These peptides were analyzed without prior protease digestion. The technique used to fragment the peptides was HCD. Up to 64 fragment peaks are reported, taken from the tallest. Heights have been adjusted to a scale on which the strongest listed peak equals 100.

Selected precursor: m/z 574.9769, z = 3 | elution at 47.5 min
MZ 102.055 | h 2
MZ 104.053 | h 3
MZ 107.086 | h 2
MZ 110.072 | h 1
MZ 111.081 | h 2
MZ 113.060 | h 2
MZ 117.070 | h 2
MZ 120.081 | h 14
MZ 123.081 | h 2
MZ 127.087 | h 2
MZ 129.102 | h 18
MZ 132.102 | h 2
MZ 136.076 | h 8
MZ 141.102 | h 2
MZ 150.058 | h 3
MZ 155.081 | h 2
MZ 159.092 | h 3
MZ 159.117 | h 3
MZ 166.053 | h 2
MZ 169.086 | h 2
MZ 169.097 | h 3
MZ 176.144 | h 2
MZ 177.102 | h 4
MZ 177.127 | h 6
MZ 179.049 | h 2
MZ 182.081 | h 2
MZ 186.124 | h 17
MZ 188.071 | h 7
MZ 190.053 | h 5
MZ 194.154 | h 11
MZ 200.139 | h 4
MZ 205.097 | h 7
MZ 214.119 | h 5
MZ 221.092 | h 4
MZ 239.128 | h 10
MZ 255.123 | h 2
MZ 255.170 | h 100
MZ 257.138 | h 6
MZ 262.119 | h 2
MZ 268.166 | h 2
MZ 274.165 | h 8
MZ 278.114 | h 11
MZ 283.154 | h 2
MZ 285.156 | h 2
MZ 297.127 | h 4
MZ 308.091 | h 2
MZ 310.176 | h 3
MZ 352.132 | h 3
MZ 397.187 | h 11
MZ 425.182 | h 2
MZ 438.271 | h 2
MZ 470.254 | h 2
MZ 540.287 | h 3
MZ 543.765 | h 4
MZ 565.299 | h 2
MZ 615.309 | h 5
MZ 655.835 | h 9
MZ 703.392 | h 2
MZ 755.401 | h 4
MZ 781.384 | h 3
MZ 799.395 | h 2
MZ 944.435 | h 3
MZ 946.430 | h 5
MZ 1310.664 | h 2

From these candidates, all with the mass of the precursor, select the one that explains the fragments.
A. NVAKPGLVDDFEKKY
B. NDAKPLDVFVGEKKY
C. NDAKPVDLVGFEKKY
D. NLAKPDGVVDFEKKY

Selected: A, NVAKPGLVDDFEKKY. Per candidate, the matched b and y ions number 9 for A, 3 for B, 3 for C and 3 for D.

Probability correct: 0.99
Annotated peaks: 182.081 (y1 +Y), 310.176 (y2 +K), 438.271 (y3 +K), 944.435 (y7), 1310.664 (y11), 655.835 (y11^2+), 755.401 (y13^2+ +AK), 214.119 (b2 +NV), 285.156 (b3 +A), 186.124 (a2), 102.055 (E immonium), 120.081 (F immonium), 136.076 (Y immonium)